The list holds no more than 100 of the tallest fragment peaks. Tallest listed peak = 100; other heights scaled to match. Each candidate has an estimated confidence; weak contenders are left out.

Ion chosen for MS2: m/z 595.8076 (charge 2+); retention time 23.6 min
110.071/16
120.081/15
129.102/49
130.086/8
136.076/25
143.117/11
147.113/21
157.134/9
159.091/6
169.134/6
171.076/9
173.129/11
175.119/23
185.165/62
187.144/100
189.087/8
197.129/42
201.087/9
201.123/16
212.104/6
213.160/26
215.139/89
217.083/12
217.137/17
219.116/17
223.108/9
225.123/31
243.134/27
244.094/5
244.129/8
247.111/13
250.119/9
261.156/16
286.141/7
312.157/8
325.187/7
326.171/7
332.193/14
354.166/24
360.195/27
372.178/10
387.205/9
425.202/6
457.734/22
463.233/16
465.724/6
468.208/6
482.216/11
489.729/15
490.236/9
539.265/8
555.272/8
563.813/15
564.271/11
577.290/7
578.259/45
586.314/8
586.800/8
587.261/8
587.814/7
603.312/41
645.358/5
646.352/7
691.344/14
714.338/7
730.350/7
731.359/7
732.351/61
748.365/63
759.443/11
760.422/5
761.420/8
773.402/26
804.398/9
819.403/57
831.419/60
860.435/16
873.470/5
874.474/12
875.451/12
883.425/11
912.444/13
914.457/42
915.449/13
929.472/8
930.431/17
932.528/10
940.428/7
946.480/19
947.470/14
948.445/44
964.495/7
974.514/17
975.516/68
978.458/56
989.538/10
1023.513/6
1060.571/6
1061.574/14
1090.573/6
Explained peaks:
y(1) +R	175.12
y(5)	603.31
y(6) +E	732.35
y(7) +V	831.42
y(8) +M(ox)	978.46
y(8)++	489.73
y(9)++ +V	539.27
b(2) +LV	213.16
b(3) +M(ox)	360.20
y(6)-H2O	714.34
y(8)-CH4SO	914.46
y(8)-CH4SO++	457.73
a(2)	185.17
parent-H2O++	586.80
internal VEG	286.14
Possible identities:
#1 LVM(ox)VEGELER: 99%
Monoisotopic mass: 1189.6013 Da
Backbone bonds with an ion: 6 of 9
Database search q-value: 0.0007
From protein: Tropomyosin alpha-4 chain-like (LOC118284561, A0A8D3C7U1)
Organism: Scophthalmus maximus
Residues the ladder does not order: G6-E9
Probable co-eluting peptide: ELEAGIDMANK, 2+, precursor 595.79. Ions: y(1) 147.11, b(2) 243.13, y(2) 261.16, y(3) 332.19, b(3) 372.18, y(4) 463.23, y(5) 578.26, y(6) 691.34, y(7) 748.37, y(8) 819.40, y(9) 948.45

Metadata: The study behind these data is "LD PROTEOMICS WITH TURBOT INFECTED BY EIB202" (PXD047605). Organism: Scophthalmus maximus. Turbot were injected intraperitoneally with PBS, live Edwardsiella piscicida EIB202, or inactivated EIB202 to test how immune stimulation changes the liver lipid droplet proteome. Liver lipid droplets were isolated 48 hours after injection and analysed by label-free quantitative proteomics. Conditions of this sample: material: liver lipid droplets; time: 48 hours post-injection; treatment: PBS injection (control). Proteolysis: trypsin. Precursors were fragmented using HCD; instrument: Q Exactive HF.